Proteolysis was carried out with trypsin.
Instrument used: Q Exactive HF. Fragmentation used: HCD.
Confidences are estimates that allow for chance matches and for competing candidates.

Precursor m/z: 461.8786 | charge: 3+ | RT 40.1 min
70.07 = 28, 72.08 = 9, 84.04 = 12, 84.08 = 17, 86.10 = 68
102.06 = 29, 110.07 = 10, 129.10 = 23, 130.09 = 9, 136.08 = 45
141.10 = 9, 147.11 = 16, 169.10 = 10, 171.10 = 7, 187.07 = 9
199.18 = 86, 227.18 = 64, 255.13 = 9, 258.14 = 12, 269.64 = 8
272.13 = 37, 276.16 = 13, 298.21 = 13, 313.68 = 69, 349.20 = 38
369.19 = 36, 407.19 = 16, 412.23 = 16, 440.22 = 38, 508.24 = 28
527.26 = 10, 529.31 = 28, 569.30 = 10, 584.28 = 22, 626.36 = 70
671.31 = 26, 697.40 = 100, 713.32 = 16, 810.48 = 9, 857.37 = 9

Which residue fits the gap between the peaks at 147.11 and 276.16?
The two peaks differ by 129.05; this matches glutamate (E), residue mass 129.04.

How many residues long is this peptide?
A total of 12 residues.

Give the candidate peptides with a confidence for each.
1. RDPASGEYTMEK (0.99)

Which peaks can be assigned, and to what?
y1 at 147.11; y2 at 276.16; y3 at 407.19; y4 at 508.24; y5 at 671.31; y7 at 857.37; b2 at 272.13; b3 at 369.19; b4 at 440.22; b5 at 527.26; b6 at 584.28; b7 at 713.32; y1-H2O at 129.10; y1-NH3 at 130.09; y2-H2O at 258.14; b5-H2O^2 at 255.13; a4 at 412.23; imm P at 70.07; imm E-H2O at 84.04; imm K-NH3 at 84.08; imm E at 102.06; imm Y at 136.08